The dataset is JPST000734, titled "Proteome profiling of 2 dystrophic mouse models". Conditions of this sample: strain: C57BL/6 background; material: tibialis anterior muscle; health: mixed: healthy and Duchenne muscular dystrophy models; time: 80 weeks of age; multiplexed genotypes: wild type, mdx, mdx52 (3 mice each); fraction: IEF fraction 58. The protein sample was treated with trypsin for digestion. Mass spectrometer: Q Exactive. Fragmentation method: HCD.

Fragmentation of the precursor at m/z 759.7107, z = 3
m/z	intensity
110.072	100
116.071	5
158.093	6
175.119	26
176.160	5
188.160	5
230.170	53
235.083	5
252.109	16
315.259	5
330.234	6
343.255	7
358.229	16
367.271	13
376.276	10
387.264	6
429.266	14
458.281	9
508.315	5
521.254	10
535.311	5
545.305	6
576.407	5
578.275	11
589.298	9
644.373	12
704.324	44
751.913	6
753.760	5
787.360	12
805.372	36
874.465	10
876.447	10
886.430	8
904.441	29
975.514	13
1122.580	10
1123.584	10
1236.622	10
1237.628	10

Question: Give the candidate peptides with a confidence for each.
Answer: [+229.1629]-QAC[+57.0215]DTVHNFTTEVIQER - 0.99

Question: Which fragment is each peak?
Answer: 175.12: y1; 545.31: y4; 644.37: y5; 874.47: y7; 975.51: y8; 1122.58: y9; 1236.62: y10; 358.23: b1; 429.27: b2; 589.30: b3; 704.32: b4; 805.37: b5; 904.44: b6; 521.25: b7++; 578.28: b8++; 158.09: y1-NH3; 787.36: b5-H2O; 886.43: b6-H2O; 330.23: a1; 876.45: a6; 252.11: HN internal; 110.07: imm H; 230.17: cleaved tag; 1123.58: y9 isotope; 1237.63: y10 isotope

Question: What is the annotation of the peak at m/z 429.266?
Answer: m/z 429.266 is assigned as b2, that is, the first 2 residues (QA), charge 1+.

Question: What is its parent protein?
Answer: Cytochrome P450, family 4, subfamily f, polypeptide 39 (Cyp4f39, Q8BGU0), residues 267 to 283.

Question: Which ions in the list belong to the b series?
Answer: b1, b2, b3, b4, b5, b6, b7 and b8.

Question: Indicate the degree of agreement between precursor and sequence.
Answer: With a calculated m/z of 759.7092, the error comes to +1.9 ppm.